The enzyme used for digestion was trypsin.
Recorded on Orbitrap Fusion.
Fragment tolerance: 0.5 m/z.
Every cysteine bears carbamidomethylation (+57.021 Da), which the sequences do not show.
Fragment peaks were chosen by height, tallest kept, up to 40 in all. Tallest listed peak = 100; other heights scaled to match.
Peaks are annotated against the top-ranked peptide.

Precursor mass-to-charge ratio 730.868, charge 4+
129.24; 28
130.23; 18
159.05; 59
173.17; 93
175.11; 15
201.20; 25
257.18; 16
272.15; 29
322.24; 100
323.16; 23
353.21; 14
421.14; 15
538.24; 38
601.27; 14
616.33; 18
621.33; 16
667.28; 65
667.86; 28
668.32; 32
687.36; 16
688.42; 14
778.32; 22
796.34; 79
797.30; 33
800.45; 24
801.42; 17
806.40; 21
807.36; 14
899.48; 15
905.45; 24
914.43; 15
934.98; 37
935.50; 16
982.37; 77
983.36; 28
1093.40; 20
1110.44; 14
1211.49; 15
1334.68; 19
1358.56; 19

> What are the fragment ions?
175.11 = y1, 322.24 = y2, 538.24 = y4, 667.28 = y5, 796.34 = y6, 982.37 = y7, 1110.44 = y8, 1211.49 = y9, 1358.56 = y10, 201.20 = b2, 272.15 = b3, 621.33 = b6, 806.40 = b8, 905.45 = b9, 778.32 = y6-H2O, 1093.40 = y8-NH3, 173.17 = a2, 159.05 = Imm-W, 797.30 = y6 iso1, 983.36 = y7 iso1

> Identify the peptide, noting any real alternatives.
SLALVHANVSDDKLVFTQWEETDFR
Match probability: 99%